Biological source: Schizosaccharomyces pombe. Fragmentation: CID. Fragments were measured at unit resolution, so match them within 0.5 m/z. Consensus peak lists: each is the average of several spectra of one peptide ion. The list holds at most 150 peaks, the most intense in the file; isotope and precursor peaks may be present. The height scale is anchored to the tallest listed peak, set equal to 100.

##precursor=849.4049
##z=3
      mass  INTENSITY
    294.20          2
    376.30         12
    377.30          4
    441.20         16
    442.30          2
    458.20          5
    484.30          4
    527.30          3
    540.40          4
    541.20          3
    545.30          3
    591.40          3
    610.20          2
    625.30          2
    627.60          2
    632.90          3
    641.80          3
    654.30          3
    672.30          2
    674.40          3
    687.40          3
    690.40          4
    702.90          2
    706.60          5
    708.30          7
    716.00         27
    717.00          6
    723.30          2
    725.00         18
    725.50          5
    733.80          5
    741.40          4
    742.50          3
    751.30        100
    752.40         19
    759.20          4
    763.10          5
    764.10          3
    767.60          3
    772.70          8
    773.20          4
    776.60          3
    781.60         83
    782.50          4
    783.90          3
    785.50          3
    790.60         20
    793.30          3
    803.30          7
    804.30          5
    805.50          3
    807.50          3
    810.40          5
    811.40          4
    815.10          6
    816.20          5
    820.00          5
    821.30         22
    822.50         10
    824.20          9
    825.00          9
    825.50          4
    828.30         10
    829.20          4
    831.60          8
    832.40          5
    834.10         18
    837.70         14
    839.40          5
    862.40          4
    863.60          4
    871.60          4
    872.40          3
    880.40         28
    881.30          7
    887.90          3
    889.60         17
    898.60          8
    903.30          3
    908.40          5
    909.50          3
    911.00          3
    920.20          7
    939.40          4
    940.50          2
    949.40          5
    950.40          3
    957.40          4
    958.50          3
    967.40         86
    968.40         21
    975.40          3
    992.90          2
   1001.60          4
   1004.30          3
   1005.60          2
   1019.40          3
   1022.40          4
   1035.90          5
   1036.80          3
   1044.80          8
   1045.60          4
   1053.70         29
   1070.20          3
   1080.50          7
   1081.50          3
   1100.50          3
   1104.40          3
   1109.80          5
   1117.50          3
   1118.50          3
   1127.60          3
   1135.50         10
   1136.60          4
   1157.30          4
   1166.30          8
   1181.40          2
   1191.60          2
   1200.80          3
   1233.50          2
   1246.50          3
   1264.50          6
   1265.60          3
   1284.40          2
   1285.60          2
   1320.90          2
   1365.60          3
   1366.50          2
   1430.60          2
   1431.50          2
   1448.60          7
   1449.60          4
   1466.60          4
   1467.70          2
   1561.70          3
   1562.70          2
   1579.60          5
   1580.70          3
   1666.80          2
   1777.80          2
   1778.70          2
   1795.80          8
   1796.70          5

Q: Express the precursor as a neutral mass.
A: 2545.193 Da, obtained as 3 × (m/z − 1.00728).

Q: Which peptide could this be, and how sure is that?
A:
1) SQLESYISNIETTISEPNVM(ox)M(ox)K | very high

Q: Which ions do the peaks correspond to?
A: 751.30 y6, 967.40 y8, 781.60 b14-H2O^2, 1053.70 b19^2, 880.40 y7 or a8, 821.30 b7, 968.40 y8 13C, 790.60 b14^2, 752.40 y6 13C, 725.00 b13-H2O^2, 834.10 b15^2, 889.60 b16-H2O^2, 441.20 y3 or b4-NH3, 376.30 y6^2, 1135.50 b10, 825.00 b15-H2O^2, 1044.80 y18^2 or b19-H2O^2, 1795.80 b16, 1080.50 y9, 708.30 b6, 908.40 b8, 458.20 b4, 1796.70 b16 13C, 949.40 y8-H2O, 1466.60 b13, 1022.40 b9, 1136.60 b10 13C, 654.30 y5, 641.80 y11^2, 1365.60 b12, 545.30 b5, 1081.50 y9 13C, 1117.50 b10-H2O, 909.50 b8 13C, 1666.80 b15, 1467.70 b13 13C, 1366.50 b12 13C, 294.20 y2

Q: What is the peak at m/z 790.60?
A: Ion b14^2 is the peak at m/z 790.60: the first 14 residues (SQLESYISNIETTI), charge 2+.

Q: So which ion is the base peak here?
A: The peak at m/z 751.30 is y6: the last 6 residues (PNVMMK), charge 1+.

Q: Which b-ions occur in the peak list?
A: b4, b5, b6, b7, b8, b9, b10, b12, b13, b14, b15, b16 and b19.

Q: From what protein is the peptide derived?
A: Ribosome-associated molecular chaperone sks2 (sks2, Q10284), residues 543 to 564.